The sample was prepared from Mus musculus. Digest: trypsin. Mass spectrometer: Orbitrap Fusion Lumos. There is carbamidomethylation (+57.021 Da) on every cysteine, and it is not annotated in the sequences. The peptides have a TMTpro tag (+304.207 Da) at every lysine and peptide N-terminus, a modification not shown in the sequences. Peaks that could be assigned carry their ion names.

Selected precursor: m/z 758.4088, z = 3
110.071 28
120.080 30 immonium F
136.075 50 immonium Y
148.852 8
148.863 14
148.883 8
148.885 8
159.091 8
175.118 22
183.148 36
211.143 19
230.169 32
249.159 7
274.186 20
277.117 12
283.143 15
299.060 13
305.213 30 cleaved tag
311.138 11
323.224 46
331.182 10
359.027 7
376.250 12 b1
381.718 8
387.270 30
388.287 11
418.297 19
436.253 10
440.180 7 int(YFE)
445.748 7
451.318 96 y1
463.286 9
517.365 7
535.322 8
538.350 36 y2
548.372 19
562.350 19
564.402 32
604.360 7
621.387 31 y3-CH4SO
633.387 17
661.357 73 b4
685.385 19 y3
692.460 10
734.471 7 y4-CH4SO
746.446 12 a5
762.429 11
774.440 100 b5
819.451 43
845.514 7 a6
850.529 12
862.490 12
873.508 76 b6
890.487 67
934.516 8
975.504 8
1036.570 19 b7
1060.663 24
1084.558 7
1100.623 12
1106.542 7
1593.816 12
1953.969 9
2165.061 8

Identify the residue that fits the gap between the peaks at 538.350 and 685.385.
The interval measures 147.035 and matches methionine (M) with oxidation, residue mass 147.035.

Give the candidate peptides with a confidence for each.
ANGNLVYFEYIM[Oxidation]SK
Estimated probability: 99%

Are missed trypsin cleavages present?
Count: 0.

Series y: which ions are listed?
y1, y2 and y3.

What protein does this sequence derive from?
Prolyl 4-hydroxylase subunit alpha-1 (P4ha1, Q60715), residues 241 to 254.

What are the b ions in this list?
b1, b4, b5, b6 and b7.